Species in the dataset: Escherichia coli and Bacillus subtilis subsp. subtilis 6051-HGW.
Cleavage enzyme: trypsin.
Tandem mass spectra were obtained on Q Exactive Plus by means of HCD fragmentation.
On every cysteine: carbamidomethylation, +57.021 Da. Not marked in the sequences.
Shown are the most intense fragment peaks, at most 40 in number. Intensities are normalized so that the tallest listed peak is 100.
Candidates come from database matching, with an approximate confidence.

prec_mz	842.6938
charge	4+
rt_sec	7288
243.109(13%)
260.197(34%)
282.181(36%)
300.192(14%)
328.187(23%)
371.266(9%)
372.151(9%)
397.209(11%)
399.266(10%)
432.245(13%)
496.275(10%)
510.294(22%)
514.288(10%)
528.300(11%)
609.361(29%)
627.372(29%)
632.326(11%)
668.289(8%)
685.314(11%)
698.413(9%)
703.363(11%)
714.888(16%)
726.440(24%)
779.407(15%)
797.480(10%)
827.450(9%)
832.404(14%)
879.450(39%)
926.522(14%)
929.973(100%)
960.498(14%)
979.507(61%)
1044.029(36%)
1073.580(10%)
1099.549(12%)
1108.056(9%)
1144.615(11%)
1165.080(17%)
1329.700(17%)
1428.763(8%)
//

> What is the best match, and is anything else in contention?
VSLVDLVAELNQEVTAEEVNAALKEAAEGDLK
How sure: 99%

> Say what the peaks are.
{"int(NQ)": 243.109, "y2": 260.197, "b3-H2O": 282.181, "b3": 300.192, "int(LVD)": 328.187, "int(NQE)": 372.151, "y4": 432.245, "b5-H2O": 496.275, "b5": 514.288, "b6-H2O": 609.361, "b6": 627.372, "y6": 632.326, "y7": 703.363, "y14++": 714.888, "b7": 726.440, "y15++": 779.407, "b8": 797.480, "y8": 832.404, "y17++": 879.450, "b9": 926.522, "y18++": 929.973, "y9": 960.498, "y19++": 979.507, "y20++": 1044.029, "y10": 1073.580, "y21-NH3++": 1099.549, "y21++": 1108.056, "y11": 1144.615, "y22++": 1165.080, "y13": 1329.700, "y14": 1428.763}

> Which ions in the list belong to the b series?
b3, b5, b6, b7, b8 and b9.

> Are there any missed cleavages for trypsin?
Missed sites: 1, after K24.

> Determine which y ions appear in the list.
y2, y4, y6, y7, y8, y9, y10, y11, y13, y14, y15, y17, y18, y19, y20, y21 and y22.